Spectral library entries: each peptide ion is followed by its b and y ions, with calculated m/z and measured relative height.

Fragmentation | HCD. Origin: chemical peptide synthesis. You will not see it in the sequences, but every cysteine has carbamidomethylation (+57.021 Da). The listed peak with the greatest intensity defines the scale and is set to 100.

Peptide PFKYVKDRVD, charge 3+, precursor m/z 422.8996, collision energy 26
```text
(134.045,2) [y1]
(245.128,4) [b2]
(316.672,6) [y5²⁺]
(318.181,2) [b5²⁺]
(366.206,5) [y6²⁺]
(373.223,6) [b3]
(382.229,8) [b6²⁺]
(389.214,6) [y3]
(447.738,10) [y7²⁺]
(504.241,30) [y4]
(511.785,37) [y8²⁺]
(517.793,2) [b8²⁺]
(536.287,7) [b4]
(585.319,100) [y9²⁺]
(632.336,56) [y5]
(731.405,18) [y6]
(894.468,28) [y7]
```

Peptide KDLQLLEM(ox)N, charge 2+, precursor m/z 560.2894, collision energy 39
```text
(133.061,100) [y1]
(244.129,33) [b2]
(280.096,83) [y2]
(356.224,10) [b6²⁺]
(357.213,36) [b3]
(409.139,10) [y3]
(485.272,25) [b4]
(522.223,5) [y4]
(598.356,56) [b5]
(635.307,1) [y5]
(711.440,24) [b6]
(840.483,20) [b7]
(987.518,2) [b8]
```

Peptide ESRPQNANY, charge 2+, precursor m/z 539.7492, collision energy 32
```text
(182.081,61) [y1]
(296.124,28) [y2]
(356.672,21) [b6²⁺]
(373.183,33) [b3]
(392.191,26) [b7²⁺]
(449.212,10) [b8²⁺]
(598.294,44) [b5]
(706.315,5) [y6]
(712.337,80) [b6]
(783.374,100) [b7]
(897.417,80) [b8]
```

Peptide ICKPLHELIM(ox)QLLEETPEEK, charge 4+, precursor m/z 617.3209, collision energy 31
```text
(147.113,10) [y1]
(251.629,5) [y4²⁺]
(274.122,21) [b2]
(276.155,13) [y2]
(302.153,3) [y5²⁺]
(405.198,2) [y3]
(417.891,23) [b10³⁺]
(439.731,5) [b7²⁺]
(460.577,9) [b11³⁺]
(487.737,3) [y8²⁺]
(496.273,16) [b8²⁺]
(498.272,4) [b12³⁺]
(499.270,1) [b4]
(502.251,67) [y4]
(552.815,38) [b9²⁺]
(603.298,25) [y5]
(626.333,70) [b10²⁺]
(690.362,100) [b11²⁺]
(732.341,28) [y6]
(746.904,24) [b12²⁺]
(749.413,3) [b6]
(803.446,4) [b13²⁺]
(861.384,74) [y7]
(867.968,2) [b14²⁺]
(878.455,2) [b7]
(974.468,56) [y8]
(991.539,6) [b8]
(1087.552,4) [y9]
(1104.623,7) [b9]
(1251.659,2) [b10]
```

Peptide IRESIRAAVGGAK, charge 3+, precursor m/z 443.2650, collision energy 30
```text
(147.113,54) [y1]
(218.150,11) [y2]
(270.192,3) [b2]
(275.171,3) [y3]
(332.193,7) [y4]
(378.230,9) [b6²⁺]
(399.235,3) [b3]
(413.748,1) [b7²⁺]
(431.261,9) [y5]
(449.267,5) [b8²⁺]
(465.280,4) [y10²⁺]
(486.267,5) [b4]
(498.801,5) [b9²⁺]
(502.298,3) [y6]
(527.312,15) [b10²⁺]
(529.801,12) [y11²⁺]
(555.823,88) [b11²⁺]
(573.336,7) [y7]
(591.341,100) [b12²⁺]
(599.351,13) [b5]
```

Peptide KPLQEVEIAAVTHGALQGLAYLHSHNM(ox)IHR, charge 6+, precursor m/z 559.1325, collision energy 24
```text
(175.119,4) [y1]
(226.155,9) [b2]
(298.674,12) [b5²⁺]
(312.178,2) [y2]
(339.239,7) [b3]
(343.674,2) [y5²⁺]
(348.208,10) [b6²⁺]
(349.835,2) [y8³⁺]
(387.530,2) [y9³⁺]
(412.729,16) [b7²⁺]
(425.262,2) [y3]
(441.884,9) [y10³⁺]
(455.719,4) [y7²⁺]
(465.563,11) [y11³⁺]
(467.298,15) [b4]
(469.271,4) [b8²⁺]
(503.258,9) [y12³⁺]
(504.790,2) [b9²⁺]
(522.265,14) [y13³⁺]
(524.249,18) [y8²⁺]
(564.951,9) [y14³⁺]
(572.297,2) [y4]
(580.791,20) [y9²⁺]
(596.340,100) [b5]
(602.646,6) [y15³⁺]
(645.332,3) [y17³⁺]
(662.322,49) [y10²⁺]
(686.340,2) [y5]
(691.018,11) [y18³⁺]
(695.409,44) [b6]
(697.841,87) [y11²⁺]
(724.701,24) [y19³⁺]
(754.383,16) [y12²⁺]
(757.724,22) [y20³⁺]
(772.925,3) [b15²⁺]
(781.403,42) [y21³⁺]
(782.894,75) [y13²⁺]
(805.082,56) [y22³⁺]
(823.399,2) [y6]
(824.451,73) [b7]
(829.467,2) [b16²⁺]
(842.776,5) [y23³⁺]
(843.127,6) [b24³⁺]
(846.923,13) [y14²⁺]
(885.791,1) [y24³⁺]
(903.465,3) [y15²⁺]
(910.431,4) [y7]
(937.535,13) [b8]
(938.984,2) [y16²⁺]
(967.494,5) [y17²⁺]
(1008.572,2) [b9]
(1036.024,2) [y18²⁺]
(1047.490,2) [y8]
```

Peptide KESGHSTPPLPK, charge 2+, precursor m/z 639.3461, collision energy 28
```text
(147.113,7) [y1]
(244.166,100) [y2]
(454.302,2) [y4]
(461.225,7) [b9²⁺]
(510.777,13) [y10²⁺]
(517.767,5) [b10²⁺]
(539.257,9) [b5]
(551.355,27) [y5]
(566.293,10) [b11²⁺]
(575.299,7) [y11²⁺]
(652.403,3) [y6]
(727.337,14) [b7]
(739.435,10) [y7]
(824.390,2) [b8]
(876.494,5) [y8]
(933.515,2) [y9]
(1020.547,15) [y10]
(1034.526,71) [b10]
(1149.590,7) [y11]
```

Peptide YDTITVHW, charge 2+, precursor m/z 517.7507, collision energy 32
```text
(205.097,19) [y1]
(279.098,49) [b2]
(342.156,100) [y2]
(380.145,13) [b3]
(441.224,14) [y3]
(542.272,36) [y4]
(655.356,15) [y5]
(756.404,36) [y6]
(871.431,25) [y7]
```

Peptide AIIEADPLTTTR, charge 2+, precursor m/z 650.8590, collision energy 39
```text
(175.119,6) [y1]
(185.128,23) [b2]
(276.167,2) [y2]
(298.213,3) [b3]
(344.703,2) [y6²⁺]
(377.214,4) [y3]
(427.255,1) [b4]
(478.262,6) [y4]
(591.346,2) [y5]
(688.399,100) [y6]
(803.426,6) [y7]
(874.463,12) [y8]
(1003.505,14) [y9]
(1116.589,7) [y10]
```

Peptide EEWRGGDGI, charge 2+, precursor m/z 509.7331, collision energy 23
```text
(132.102,100) [y1]
(189.123,79) [y2]
(259.092,26) [b2]
(304.150,11) [y3]
(380.690,21) [y7²⁺]
(418.193,23) [y5]
(574.294,43) [y6]
(760.374,87) [y7]
(830.343,19) [b7]
(887.364,43) [b8]
```

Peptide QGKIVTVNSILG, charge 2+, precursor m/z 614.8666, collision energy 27
```text
(189.123,58) [y2]
(302.207,4) [y3]
(389.239,3) [y4]
(420.751,15) [b8²⁺]
(427.266,6) [b4]
(464.267,100) [b9²⁺]
(503.282,17) [y5]
(520.809,21) [b10²⁺]
(526.335,18) [b5]
(577.351,7) [b11²⁺]
(627.382,6) [b6]
(726.451,13) [b7]
(840.494,10) [b8]
(927.526,46) [b9]
(1040.610,34) [b10]
```

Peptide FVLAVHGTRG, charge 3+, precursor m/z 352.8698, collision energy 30
```text
(247.144,7) [b2]
(264.138,100) [y5²⁺]
(313.672,26) [y6²⁺]
(333.188,3) [y3]
(349.191,26) [y7²⁺]
(390.210,61) [y4]
(405.733,25) [y8²⁺]
(455.267,4) [y9²⁺]
(527.268,65) [y5]
(626.337,24) [y6]
(697.374,29) [y7]
(810.458,2) [y8]
```